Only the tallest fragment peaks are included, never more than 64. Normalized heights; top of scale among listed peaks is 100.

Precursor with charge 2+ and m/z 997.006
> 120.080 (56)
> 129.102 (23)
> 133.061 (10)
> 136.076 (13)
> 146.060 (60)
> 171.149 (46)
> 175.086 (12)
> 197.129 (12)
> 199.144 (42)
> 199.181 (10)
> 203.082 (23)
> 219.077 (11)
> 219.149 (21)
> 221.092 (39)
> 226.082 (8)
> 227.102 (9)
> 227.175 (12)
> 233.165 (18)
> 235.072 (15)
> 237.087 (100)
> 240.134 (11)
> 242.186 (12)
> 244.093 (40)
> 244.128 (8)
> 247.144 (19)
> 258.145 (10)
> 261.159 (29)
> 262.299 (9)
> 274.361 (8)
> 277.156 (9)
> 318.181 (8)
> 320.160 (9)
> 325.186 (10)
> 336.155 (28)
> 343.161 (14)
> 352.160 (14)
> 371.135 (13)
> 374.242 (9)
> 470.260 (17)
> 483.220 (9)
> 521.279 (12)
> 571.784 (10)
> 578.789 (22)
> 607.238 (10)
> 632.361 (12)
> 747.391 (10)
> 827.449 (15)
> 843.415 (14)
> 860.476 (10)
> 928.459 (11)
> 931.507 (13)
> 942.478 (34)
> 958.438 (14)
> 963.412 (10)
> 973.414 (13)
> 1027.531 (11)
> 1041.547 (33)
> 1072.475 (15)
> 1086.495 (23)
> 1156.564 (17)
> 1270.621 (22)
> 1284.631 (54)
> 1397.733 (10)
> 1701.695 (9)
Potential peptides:
- VVIKDEEDIDQILFVW(diox) - 0.90
Calculated mass: 1992.0092 Da
Intensity explained: 39%
Protein match: DUF4595 domain-containing protein (PIOMA14_I_0884, A0A0S3UIX7)
Position in protein: 263-278
Taxon: Prevotella intermedia
Neutral mass: 1991.997 Da
Order not shown by the fragments: I3-D8
Peak identities: 237.087 = y_1, 120.080 = imm(F), 1284.631 = b_11, 171.149 = a_2, 199.144 = b_2, 1041.547 = b_9, 336.155 = y_2, 578.789 = b_10(2+), 1156.564 = b_10, 470.260 = IDQI internal, 521.279 = b_9(2+), 928.459 = b_8, 219.077 = y_1-18, 747.391 = b_13-17(2+), 483.220 = y_3, 374.242 = ILF internal

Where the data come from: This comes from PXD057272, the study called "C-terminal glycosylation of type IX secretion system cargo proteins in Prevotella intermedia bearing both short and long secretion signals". The sample comes from Prevotella intermedia ATCC 25611 = DSM 20706. Anaerobic culture 24 h; membrane, vesicle and culture fluid fractions; partial TFMS deglycosylation; SDS-PAGE into 12 gel segments, in-gel trypsin digestion; nanoLC-MS/MS on Orbitrap Fusion Lumos with FAIMS (-25/-45 V), HCD and targeted CID. Sample conditions: strain: ATCC 25611; medium: brain-heart infusion and tryptic soy broth with hemin, vitamin K and cysteine; time: 24 h growth. enzyme=trypsin. The spectra were recorded on Orbitrap Fusion Lumos.